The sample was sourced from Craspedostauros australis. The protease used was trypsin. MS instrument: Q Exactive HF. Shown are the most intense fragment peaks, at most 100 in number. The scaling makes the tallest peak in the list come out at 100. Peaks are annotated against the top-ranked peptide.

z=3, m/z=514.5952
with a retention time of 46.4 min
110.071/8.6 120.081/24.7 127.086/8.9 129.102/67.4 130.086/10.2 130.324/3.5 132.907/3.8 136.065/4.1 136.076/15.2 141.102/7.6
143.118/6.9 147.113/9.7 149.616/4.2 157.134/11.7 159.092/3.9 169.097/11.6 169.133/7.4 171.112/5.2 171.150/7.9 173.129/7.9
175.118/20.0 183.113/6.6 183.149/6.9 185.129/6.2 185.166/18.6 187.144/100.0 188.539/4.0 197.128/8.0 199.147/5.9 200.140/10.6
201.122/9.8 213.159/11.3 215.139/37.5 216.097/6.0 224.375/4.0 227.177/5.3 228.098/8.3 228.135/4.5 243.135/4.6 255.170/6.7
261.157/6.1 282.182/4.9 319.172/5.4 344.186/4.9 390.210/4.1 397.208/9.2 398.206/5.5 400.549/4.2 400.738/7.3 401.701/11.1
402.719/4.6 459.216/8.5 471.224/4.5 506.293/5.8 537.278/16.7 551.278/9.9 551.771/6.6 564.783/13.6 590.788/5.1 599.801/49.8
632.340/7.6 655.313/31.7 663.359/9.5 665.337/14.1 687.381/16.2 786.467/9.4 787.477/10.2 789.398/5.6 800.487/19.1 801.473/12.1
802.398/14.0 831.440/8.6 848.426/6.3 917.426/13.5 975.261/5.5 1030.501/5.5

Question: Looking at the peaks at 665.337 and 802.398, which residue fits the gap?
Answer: The peaks are 137.061 apart, matching histidine (H) with residue mass 137.059.

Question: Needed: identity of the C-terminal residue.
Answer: R (arginine).

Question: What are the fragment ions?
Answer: y1+ +R = 175.118 | y3+ +SG = 319.172 | y4+ +A = 390.210 | y5+ +F = 537.278 | y6+ +Q = 665.337 | y7+ +H = 802.398 | y7++ = 401.701 | y8+ +D = 917.426 | y8++ = 459.216 | y9+ +L = 1030.501 | y10++ +A = 551.278 | y11++ +P = 599.801 | b2+ +TL = 215.139 | b3+ +E = 344.186 | y11-H2O++ = 590.788 | y12-H2O++ = 655.313 | b2-H2O+ = 197.128 | a2+ = 187.144 | int PA-CO = 141.102 | int AL-CO = 157.134 | int PA = 169.097 | int AL = 185.129 | int ASG = 216.097 | int LE = 243.135 | int PAL = 282.182 | int PALD = 397.208 | imm. H = 110.071 | imm. F = 120.081

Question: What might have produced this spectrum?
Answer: {"TLEPALDHQFASGR": "99%"}

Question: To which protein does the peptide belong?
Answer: 40S ribosomal protein S8 (CAUS1442_LOCUS1230, A0A7R9WM72), residues 155 to 168.